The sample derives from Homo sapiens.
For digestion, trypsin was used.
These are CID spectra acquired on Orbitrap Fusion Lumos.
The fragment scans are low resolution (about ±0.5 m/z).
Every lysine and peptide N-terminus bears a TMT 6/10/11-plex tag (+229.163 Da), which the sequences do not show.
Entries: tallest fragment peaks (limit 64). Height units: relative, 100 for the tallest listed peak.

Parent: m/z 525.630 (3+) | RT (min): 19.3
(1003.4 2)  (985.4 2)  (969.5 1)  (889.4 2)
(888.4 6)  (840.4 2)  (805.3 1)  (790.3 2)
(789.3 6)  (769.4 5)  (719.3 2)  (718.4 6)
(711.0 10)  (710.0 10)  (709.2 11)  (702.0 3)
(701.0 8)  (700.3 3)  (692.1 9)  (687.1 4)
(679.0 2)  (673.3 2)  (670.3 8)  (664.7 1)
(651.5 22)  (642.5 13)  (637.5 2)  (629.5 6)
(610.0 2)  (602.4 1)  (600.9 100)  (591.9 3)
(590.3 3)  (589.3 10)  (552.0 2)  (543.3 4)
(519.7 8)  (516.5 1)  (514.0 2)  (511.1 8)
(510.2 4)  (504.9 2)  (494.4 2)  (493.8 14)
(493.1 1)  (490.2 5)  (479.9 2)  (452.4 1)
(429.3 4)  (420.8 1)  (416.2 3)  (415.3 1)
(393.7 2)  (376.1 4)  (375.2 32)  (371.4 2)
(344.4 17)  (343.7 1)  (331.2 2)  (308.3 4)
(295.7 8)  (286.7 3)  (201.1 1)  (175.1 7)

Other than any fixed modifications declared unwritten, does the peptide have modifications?
No.

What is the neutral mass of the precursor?
In daltons, 1573.868, from (m/z − 1.00728) × 3.

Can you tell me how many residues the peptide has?
Residues: 12.

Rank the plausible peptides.
SVRDVAEVDTVR [99%]

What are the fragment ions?
m/z 175.1: y(1)
m/z 286.7: b(3)++
m/z 344.4: b(4)++
m/z 375.2: y(3)
m/z 376.1: y(3) iso1
m/z 416.2: b(2)
m/z 429.3: b(6)++
m/z 490.2: y(4)
m/z 493.8: b(7)++
m/z 519.7: p-H2O+++
m/z 543.3: b(8)++
m/z 589.3: y(5)
m/z 590.3: y(5) iso1
m/z 600.9: b(9)++
m/z 642.5: b(10)-H2O++
m/z 651.5: b(10)++
m/z 670.3: b(4)-NH3
m/z 692.1: b(11)-H2O++
m/z 700.3: y(6)-H2O
m/z 701.0: b(11)++
m/z 718.4: y(6)
m/z 719.3: y(6) iso1
m/z 769.4: b(5)-NH3
m/z 789.3: y(7)
m/z 790.3: y(7) iso1
m/z 888.4: y(8)
m/z 889.4: y(8) iso1
m/z 1003.4: y(9)

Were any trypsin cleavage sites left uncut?
1 (after R3).

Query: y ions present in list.
y1, y3, y4, y5, y6, y7, y8 and y9.

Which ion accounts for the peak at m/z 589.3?
You are looking at y(5) at m/z 589.3, which corresponds to the last 5 residues (VDTVR), charge 1+.

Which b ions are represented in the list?
b2, b3, b4, b6, b7, b8, b9, b10 and b11.